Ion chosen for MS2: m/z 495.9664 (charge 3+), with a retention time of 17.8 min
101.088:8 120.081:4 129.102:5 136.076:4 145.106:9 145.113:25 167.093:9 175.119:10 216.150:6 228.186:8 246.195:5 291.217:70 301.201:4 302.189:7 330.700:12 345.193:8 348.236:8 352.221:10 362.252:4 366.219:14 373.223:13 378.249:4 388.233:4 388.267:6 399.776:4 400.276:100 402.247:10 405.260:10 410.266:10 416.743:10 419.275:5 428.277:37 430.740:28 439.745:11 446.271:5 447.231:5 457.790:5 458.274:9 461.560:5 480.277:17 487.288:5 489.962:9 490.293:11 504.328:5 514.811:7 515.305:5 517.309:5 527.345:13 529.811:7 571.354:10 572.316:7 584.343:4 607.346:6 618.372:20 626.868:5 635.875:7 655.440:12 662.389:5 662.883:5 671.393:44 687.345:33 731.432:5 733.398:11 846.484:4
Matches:
#1 [+144.1021]-AELNDK[+144.1021]VHK[+144.1021] 99%
Formula: C57[13C]9H112N17[15N]3O18
Calculated monoisotopic mass: 1484.8676 Da
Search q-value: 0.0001
Protein: Myosin-11 (MYH11, P35749)
Protein positions: 1276-1284
Observed mass: 1484.877 Da
Assigned peaks: b1 (216.150); y1 (291.217); b2 (345.193); int(DK[+144.1021]) (388.233); y4 2+ (400.276); y2-H2O (410.266); y2 (428.277); y5 2+ (457.790); b3 (458.274); b6 2+ (480.277); precursor-H2O 3+ (489.962); precursor-NH3 3+ (490.293); y6 2+ (514.811); y3 (527.345); b7 2+ (529.811); y7 2+ (571.354); b4 (572.316); y8-H2O 2+ (626.868); y8 2+ (635.875); b5 (687.345)

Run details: The sample comes from Homo sapiens. Sample details: material: brain vessel tissue; groups in itraq mix: control and three intracranial aneurysm subgroups (pooled). The protease here was trypsin. Peptides were fragmented with HCD and the spectra were recorded on LTQ Orbitrap.